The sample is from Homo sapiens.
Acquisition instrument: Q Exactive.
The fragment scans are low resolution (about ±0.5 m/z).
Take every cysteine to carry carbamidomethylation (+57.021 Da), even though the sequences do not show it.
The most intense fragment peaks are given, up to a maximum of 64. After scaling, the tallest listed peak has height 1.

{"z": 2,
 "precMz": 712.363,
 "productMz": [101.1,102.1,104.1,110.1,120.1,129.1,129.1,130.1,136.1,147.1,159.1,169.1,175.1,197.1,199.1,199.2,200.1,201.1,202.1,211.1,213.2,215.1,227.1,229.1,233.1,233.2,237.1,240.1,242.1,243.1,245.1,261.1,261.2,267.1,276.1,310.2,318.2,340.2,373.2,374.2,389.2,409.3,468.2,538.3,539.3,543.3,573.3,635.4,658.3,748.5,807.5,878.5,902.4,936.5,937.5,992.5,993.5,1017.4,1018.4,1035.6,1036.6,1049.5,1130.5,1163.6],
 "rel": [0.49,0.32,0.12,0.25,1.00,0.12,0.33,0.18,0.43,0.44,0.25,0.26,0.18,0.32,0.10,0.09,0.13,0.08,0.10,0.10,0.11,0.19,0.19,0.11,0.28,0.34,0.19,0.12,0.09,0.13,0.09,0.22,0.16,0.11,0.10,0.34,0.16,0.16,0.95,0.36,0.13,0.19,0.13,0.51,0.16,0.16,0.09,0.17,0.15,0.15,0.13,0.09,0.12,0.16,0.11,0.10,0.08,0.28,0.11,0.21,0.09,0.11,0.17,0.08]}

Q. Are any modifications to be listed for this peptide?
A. Yes, the peptide carries phosphorylation on T4.

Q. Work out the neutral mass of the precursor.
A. First m/z − 1.00728, then × 2: 1422.711 Da.

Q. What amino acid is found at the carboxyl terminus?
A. Lysine, i.e. K.

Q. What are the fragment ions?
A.
- y(1)-H2O, 129.1
- y(1), 147.1
- y(2)-H2O, 242.1
- y(2)-NH3, 243.1
- b(3)-NH3, 340.2
- y(3), 373.2
- b(4), 538.3
- y(6), 658.3
- b(8), 936.5
- b(8) iso1, 937.5
- y(9)-H2O, 1049.5

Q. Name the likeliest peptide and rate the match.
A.
#1 ERAT(+79.97)VELGDLLK	98%

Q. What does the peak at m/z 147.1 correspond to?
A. The peak at m/z 147.1 is assigned to y(1), which represents the last residue (K), charge 1+.

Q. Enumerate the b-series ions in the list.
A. b4 and b8.

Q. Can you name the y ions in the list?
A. y1, y3 and y6.